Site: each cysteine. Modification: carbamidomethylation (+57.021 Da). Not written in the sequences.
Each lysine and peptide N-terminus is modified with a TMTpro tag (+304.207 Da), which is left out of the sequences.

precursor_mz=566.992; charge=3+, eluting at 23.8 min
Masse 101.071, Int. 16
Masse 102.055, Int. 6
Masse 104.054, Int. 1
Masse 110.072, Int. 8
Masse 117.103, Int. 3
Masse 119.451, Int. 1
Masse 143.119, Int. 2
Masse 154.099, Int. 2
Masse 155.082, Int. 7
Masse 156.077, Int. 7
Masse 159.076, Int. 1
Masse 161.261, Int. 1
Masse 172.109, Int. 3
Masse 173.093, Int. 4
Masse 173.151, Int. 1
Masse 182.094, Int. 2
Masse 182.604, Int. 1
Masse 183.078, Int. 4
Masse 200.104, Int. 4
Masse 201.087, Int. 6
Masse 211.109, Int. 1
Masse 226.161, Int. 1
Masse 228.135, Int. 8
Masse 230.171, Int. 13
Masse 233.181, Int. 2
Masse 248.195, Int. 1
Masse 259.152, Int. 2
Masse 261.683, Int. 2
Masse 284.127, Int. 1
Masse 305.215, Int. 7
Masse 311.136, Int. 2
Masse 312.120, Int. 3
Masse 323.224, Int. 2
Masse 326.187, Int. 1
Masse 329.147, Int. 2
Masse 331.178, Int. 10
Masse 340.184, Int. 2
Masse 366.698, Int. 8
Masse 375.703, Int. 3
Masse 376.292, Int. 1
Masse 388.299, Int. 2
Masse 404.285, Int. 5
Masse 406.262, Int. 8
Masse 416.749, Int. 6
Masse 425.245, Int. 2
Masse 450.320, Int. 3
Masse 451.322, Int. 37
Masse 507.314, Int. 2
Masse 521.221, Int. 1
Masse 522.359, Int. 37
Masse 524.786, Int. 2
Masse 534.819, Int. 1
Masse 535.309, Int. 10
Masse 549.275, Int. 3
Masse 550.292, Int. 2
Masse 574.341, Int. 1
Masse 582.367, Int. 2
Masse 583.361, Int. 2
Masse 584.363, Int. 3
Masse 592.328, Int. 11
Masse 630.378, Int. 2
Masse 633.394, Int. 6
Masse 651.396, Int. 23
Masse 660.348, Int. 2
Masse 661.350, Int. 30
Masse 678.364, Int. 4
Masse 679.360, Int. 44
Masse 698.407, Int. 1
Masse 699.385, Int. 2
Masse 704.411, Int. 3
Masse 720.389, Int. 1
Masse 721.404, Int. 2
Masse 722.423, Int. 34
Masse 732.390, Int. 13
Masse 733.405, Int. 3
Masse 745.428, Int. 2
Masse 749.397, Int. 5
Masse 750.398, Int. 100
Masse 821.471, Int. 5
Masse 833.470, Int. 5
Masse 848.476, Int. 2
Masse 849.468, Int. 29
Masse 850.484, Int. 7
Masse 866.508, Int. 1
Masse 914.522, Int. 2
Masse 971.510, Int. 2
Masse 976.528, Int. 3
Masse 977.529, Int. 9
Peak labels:
m/z 451.322: y(1)
m/z 226.161: y(1)++
m/z 522.359: y(2)
m/z 261.683: y(2)++
m/z 651.396: y(3)
m/z 406.262: b(1)
m/z 535.309: b(2)
m/z 592.328: b(3)
m/z 679.360: b(4)
m/z 750.398: b(5)
m/z 849.468: b(6)
m/z 977.529: b(7)
m/z 633.394: y(3)-H2O
m/z 833.470: y(5)-NH3
m/z 416.749: y(5)-H2O++
m/z 661.350: b(4)-H2O
m/z 732.390: b(5)-H2O
m/z 507.314: a(2)
m/z 821.471: a(6)
m/z 159.076: SA internal
m/z 172.109: QA-CO internal
m/z 173.093: AE-CO internal
m/z 183.078: AE-H2O internal
m/z 200.104: QA internal
m/z 201.087: AE internal
m/z 228.135: VQ internal
m/z 311.136: QAE-H2O internal
m/z 329.147: QAE internal
m/z 101.071: Imm-Q
m/z 102.055: Imm-E
m/z 305.215: tag ion
Interpretation: TEGSAVQAEAK
Estimated confidence: 0.99
Share of listed intensity explained: 69%
Bond coverage: 10 of 10
Observed mass: 1697.954 Da
Order not fixed by the main ion series: none

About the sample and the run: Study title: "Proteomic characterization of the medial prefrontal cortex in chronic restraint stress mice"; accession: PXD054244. The sample was obtained from Mus musculus. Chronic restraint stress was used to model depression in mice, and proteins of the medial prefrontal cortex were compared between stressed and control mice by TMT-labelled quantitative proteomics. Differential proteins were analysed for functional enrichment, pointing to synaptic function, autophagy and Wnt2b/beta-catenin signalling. Conditions of this sample: material: medial prefrontal cortex. Digestion: trypsin. The experiment used Orbitrap Fusion Lumos as its mass spectrometer.